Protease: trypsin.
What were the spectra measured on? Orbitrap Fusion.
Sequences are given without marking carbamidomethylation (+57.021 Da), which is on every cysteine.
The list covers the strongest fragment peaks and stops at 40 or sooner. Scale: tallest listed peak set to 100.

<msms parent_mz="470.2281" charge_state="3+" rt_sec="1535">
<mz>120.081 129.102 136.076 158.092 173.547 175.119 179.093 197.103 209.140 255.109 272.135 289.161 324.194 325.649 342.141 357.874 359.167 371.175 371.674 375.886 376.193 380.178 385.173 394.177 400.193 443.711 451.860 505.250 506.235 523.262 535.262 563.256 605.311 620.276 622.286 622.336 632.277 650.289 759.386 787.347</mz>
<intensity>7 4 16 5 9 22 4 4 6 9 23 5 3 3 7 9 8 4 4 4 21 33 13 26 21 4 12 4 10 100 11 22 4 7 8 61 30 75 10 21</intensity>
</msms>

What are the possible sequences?
RDQYSHVFSNR, confident, 99%

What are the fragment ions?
[(175.119, "y1"), (289.161, "y2"), (376.193, "y3"), (523.262, "y4"), (622.336, "y5"), (759.386, "y6"), (505.250, "y8++"), (272.135, "b2"), (400.193, "b3"), (563.256, "b4"), (650.289, "b5"), (325.649, "b5++"), (787.347, "b6"), (394.177, "b6++"), (443.711, "b7++"), (158.092, "y1-NH3"), (359.167, "y3-NH3"), (506.235, "y4-NH3"), (255.109, "b2-NH3"), (632.277, "b5-H2O"), (385.173, "b6-H2O++"), (535.262, "a4"), (120.081, "imm F"), (136.076, "imm Y")]

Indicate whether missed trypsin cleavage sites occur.
missed=1; after R1.

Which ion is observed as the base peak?
At m/z 523.262: y4, corresponding to the last 4 residues (FSNR), charge 1+.

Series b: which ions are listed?
b2, b3, b4, b5, b6 and b7.

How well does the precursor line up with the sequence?
m/z calculated: 470.2287. Resulting error: -1.3 ppm.